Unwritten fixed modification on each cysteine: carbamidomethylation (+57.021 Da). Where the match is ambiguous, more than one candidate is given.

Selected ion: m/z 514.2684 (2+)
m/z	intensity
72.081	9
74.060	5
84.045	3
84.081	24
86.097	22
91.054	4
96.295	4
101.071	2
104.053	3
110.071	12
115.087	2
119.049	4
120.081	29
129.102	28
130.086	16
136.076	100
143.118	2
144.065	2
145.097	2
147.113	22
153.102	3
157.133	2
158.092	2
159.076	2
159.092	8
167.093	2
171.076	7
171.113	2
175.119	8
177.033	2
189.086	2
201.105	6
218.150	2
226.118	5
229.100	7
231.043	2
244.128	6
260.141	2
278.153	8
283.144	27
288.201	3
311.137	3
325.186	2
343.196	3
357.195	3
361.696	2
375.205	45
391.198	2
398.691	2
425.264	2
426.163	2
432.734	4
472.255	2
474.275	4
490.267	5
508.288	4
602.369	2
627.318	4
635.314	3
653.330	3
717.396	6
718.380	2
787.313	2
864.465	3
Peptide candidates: {"YFDKVPMK": 0.99}
Modifications: none; Molecular formula: C49H74N10O12S; Theoretical neutral mass: 1026.5208 Da; Error: +1.4 ppm; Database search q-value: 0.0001; Source protein: 2,3,4,5-tetrahydropyridine-2,6-dicarboxylate N-succinyltransferase (dapD, Q8X8Y7); Protein positions: 82-89; Species: Escherichia coli; Order not fixed by the main ion series: none
Identified fragments: 72.081 imm V, 84.081 imm K-NH3, 104.053 imm M, 120.081 imm F, 129.102 y1-H2O, 130.086 y1-NH3, 136.076 imm Y, 147.113 y1, 201.105 internal-PM-CO, 229.100 internal-PM, 244.128 internal-DK, 260.141 y2-H2O, 278.153 y2, 283.144 a2, 311.137 b2, 343.196 internal-DKV, 357.195 y3-H2O, 375.205 y3, 391.198 internal-FDK, 426.163 b3, 432.734 y7(2+), 474.275 y4, 490.267 internal-FDKV, 602.369 y5, 635.314 b5-H2O, 653.330 b5, 717.396 y6, 864.465 y7

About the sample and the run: This one is from Escherichia coli. Proteins were proteolysed with trypsin. Instrument = Q Exactive; fragmentation = HCD.